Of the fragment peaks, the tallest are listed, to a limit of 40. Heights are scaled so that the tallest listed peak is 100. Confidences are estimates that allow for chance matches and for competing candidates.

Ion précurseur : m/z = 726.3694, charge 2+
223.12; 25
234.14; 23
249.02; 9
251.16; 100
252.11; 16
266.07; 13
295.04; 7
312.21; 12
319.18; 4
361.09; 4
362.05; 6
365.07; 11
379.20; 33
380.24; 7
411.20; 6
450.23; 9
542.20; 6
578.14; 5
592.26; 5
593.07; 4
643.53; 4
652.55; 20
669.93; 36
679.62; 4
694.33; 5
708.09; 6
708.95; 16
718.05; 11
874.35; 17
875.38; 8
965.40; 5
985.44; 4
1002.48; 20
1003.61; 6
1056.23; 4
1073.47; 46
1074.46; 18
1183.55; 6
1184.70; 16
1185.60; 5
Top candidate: LHQAQFGQMVHR
Reliability: firm, 99%
Modified residues: none; Chemical formula: C63H98N22O16S; Monoisotopic mass: 1450.7252 Da; Error: -0.6 ppm; Matched intensity: 72%; Bond coverage: 8 of 11; From protein: Uncharacterized ABC transporter ATP-binding protein YwjA (ywjA, P45861); Position in protein: 564-575; Organism: Bacillus subtilis; Measured neutral mass: 1450.724 Da; Order not shown by the fragments: F6-Q8, H11-R12
Peak identities:
312.21 → y2
411.20 → y3
542.20 → y4
874.35 → y7
1002.48 → y8
1073.47 → y9
669.93 → y11²⁺
251.16 → b2
379.20 → b3
450.23 → b4
578.14 → b5
295.04 → y2-NH3
985.44 → y8-NH3
1183.55 → y10-H2O
234.14 → b2-NH3
361.09 → b3-H2O
362.05 → b3-NH3
223.12 → a2
380.24 → b3 M+1
875.38 → y7 M+1
1003.61 → y8 M+1
1074.46 → y9 M+1

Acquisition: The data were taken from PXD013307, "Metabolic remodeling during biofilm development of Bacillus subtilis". The sample derives from Bacillus subtilis subsp. subtilis NCIB 3610 = ATCC 6051 = DSM 10. Digestion: trypsin. Fragmentation used: HCD. Fragment masses are of low resolution, good to about 0.5 m/z.